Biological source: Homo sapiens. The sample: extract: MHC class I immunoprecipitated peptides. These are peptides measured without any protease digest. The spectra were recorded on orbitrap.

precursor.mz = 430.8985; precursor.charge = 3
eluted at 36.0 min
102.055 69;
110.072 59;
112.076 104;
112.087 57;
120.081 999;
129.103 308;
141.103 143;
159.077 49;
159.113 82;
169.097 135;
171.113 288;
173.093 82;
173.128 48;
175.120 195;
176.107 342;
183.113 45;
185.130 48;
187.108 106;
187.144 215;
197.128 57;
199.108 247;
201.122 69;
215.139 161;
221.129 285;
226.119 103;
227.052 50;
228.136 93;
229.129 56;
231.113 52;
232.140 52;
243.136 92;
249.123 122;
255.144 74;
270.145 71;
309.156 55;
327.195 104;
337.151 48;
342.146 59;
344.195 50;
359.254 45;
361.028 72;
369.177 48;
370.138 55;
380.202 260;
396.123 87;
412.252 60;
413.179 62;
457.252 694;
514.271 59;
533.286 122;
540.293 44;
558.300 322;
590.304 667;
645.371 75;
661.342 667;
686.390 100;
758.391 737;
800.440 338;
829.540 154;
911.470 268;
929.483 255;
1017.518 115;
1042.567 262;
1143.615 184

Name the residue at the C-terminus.
R (arginine).

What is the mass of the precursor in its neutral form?
1289.674 Da, where the mass equals 3 times (m/z − 1.00728).

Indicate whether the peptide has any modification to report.
Nope.

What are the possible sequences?
FTIENKTPQGR
Match confidence: 99%

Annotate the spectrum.
175.12 [y1]; 232.14 [y2]; 457.25 [y4]; 229.13 [y4(2+)]; 558.30 [y5]; 686.39 [y6]; 800.44 [y7]; 929.48 [y8]; 1042.57 [y9]; 1143.62 [y10]; 249.12 [b2]; 540.29 [y5-18]; 911.47 [y8-18]; 231.11 [b2-18]; 344.20 [b3-18]; 221.13 [a2]; 102.06 [Imm-E]; 112.09 [Imm-R-17]; 120.08 [Imm-F]
Probably co-isolated: TPAGGGFPR, charge 2, m/z 430.23; its peaks: 199.11 [b2]; 270.15 [b3]; 533.29 [y5]; 590.30 [y6]; 661.34 [y7]; 758.39 [y8]